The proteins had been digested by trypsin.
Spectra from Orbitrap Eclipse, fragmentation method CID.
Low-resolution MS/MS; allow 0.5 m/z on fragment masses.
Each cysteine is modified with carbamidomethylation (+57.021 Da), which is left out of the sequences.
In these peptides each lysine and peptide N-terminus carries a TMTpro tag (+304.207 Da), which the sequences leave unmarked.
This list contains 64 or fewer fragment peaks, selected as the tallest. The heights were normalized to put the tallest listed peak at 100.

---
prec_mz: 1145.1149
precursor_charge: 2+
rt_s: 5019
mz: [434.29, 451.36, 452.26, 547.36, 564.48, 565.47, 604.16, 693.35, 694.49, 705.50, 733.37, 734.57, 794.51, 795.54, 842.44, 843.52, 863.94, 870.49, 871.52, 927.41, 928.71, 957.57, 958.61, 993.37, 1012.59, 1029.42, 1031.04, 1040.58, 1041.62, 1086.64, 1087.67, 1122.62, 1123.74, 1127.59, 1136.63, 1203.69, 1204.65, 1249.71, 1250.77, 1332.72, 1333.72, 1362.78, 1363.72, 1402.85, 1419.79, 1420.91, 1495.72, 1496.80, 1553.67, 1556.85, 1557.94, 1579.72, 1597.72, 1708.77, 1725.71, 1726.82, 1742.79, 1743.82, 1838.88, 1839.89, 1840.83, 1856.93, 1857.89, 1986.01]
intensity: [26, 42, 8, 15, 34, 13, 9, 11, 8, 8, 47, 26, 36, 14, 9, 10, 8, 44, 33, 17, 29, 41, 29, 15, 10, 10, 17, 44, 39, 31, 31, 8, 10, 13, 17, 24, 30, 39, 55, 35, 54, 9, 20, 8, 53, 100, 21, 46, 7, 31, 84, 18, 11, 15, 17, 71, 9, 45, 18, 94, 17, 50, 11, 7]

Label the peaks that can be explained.
y1 451.36 | y2 564.48 | y3 693.35 | y4 794.51 | y5 957.57 | y6 1086.64 | y7 1249.71 | y8 1362.78 | y9 1419.79 | y10 1556.85 | y11^2+ 843.52 | y12 1742.79 | y13^2+ 928.71 | b1 434.29 | b2 547.36 | b4 733.37 | b5 870.49 | b6 927.41 | b7 1040.58 | b8 1203.69 | b9 1332.72 | b10 1495.72 | b12 1725.71 | b13 1838.88 | y9-17 1402.85 | a4 705.50 | a5 842.44 | a7 1012.59 | y1 13C 452.26 | y2 13C 565.47 | b4 13C 734.57 | y4 13C 795.54 | y5 13C 958.61

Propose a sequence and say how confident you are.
{"ELGEHGLYEYTELK": 0.99}

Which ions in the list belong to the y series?
y1, y2, y3, y4, y5, y6, y7, y8, y9, y10, y11, y12 and y13.